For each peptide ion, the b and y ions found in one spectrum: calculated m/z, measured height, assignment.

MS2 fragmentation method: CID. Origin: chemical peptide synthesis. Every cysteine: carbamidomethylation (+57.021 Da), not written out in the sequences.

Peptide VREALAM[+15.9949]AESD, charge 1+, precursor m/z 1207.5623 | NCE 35
385.219 6 b3
456.257 6 b4
569.341 19 b5
639.229 5 y6
640.378 11 b6
752.313 3 y7
787.413 16 b7
823.350 2 y8
858.450 12 b8
987.493 100 b9
1074.525 77 b10
1108.494 12 y10

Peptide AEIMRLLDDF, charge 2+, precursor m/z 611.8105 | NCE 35
201.087 8 b2
281.113 19 y2
314.171 11 b3
396.140 29 y3
414.244 4 b7(2+)
445.212 5 b4
455.229 2 y7(2+)
471.758 4 b8(2+)
509.224 9 y4
511.771 28 y8(2+)
529.271 55 b9(2+)
576.292 4 y9(2+)
601.313 18 b5
622.308 8 y5
714.397 16 b6
778.409 13 y6
827.481 100 b7
909.450 21 y7
942.508 32 b8
1022.534 21 y8
1057.535 18 b9

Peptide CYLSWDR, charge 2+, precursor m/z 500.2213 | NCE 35
175.119 10 y1
290.146 7 y2
324.101 40 b2
338.674 2 y5(2+)
420.206 4 y6(2+)
437.185 37 b3
476.225 20 y3
524.217 5 b4
563.257 71 y4
676.341 100 y5
825.324 4 b6
839.405 3 y6

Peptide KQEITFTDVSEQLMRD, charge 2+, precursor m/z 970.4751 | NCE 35
386.203 4 b3
421.186 2 y3
482.243 4 b8(2+)
489.240 2 y8(2+)
499.287 6 b4
534.270 5 y4
575.293 2 b10(2+)
600.335 7 b5
639.814 2 b11(2+)
662.329 10 y5
670.811 6 y11(2+)
703.844 4 b12(2+)
721.335 4 y12(2+)
747.404 10 b6
760.386 10 b13(2+)
777.877 3 y13(2+)
791.372 10 y6
825.906 21 b14(2+)
842.398 6 y14(2+)
848.451 22 b7
878.404 24 y7
903.956 100 b15(2+)
906.428 17 y15(2+)
977.472 21 y8
1062.547 9 b9
1092.499 18 y9
1149.579 3 b10
1193.547 29 y10
1278.621 3 b11
1340.615 24 y11
1406.680 3 b12
1441.663 32 y12
1519.764 4 b13
1554.747 11 y13
1650.804 3 b14
1683.789 13 y14
1811.848 2 y15

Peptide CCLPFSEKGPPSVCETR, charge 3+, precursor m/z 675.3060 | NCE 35
276.167 4 y2
321.069 9 b2
434.153 19 b3
473.227 6 y8(2+)
501.737 6 y9(2+)
531.205 4 b4
565.240 2 y4
565.785 7 y10(2+)
588.762 1 b10(2+)
630.306 3 y11(2+)
747.356 4 y13(2+)
751.340 1 y6
795.883 100 y14(2+)
848.393 5 y7
852.425 28 y15(2+)
874.876 1 b15(2+)
894.348 2 b7
932.440 2 y16(2+)
945.446 4 y8
1002.467 7 y9
1022.443 3 b8
1079.465 1 b9

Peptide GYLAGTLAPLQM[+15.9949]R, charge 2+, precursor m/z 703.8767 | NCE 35
221.092 1 b2
322.154 2 y2
334.176 3 b3
405.213 3 b4
450.213 3 y3
462.235 4 b5
473.263 2 y8(2+)
501.774 4 y9(2+)
537.292 5 y10(2+)
563.282 4 b6
593.834 5 y11(2+)
660.350 100 y5
675.366 12 y12(2+)
676.366 33 b7
731.387 55 y6
747.404 40 b8
844.456 17 b9
945.519 8 y8
957.540 3 b10
1002.540 15 y9
1073.577 5 y10
1085.599 3 b11
1232.634 3 b12

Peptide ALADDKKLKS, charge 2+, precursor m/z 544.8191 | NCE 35
185.128 9 b2
256.166 3 b3
347.229 3 y3
359.727 6 y6(2+)
371.193 4 b4
417.240 1 y7(2+)
428.250 6 b8(2+)
452.759 44 y8(2+)
475.324 4 y4
486.219 21 b5
492.298 100 b9(2+)
509.301 10 y9(2+)
603.419 10 y5
614.314 3 b6
718.446 10 y6
742.409 3 b7
833.473 7 y7
855.493 6 b8
904.510 16 y8

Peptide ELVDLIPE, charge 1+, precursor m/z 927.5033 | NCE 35
342.202 1 b3
358.197 1 y3
457.229 2 b4
471.281 4 y4
570.313 14 b5
683.397 100 b6

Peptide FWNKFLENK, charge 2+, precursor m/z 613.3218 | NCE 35
261.156 23 y2
288.650 4 b4(2+)
334.155 32 b2
389.727 1 y6(2+)
390.198 26 y3
418.726 7 b6(2+)
446.748 13 y7(2+)
448.198 3 b3
483.248 3 b7(2+)
503.282 30 y4
539.788 26 y8(2+)
540.269 12 b8(2+)
576.293 65 b4
650.351 90 y5
723.361 12 b5
778.446 2 y6
836.445 39 b6
892.489 100 y7
965.488 27 b7
1078.568 3 y8
1079.531 13 b8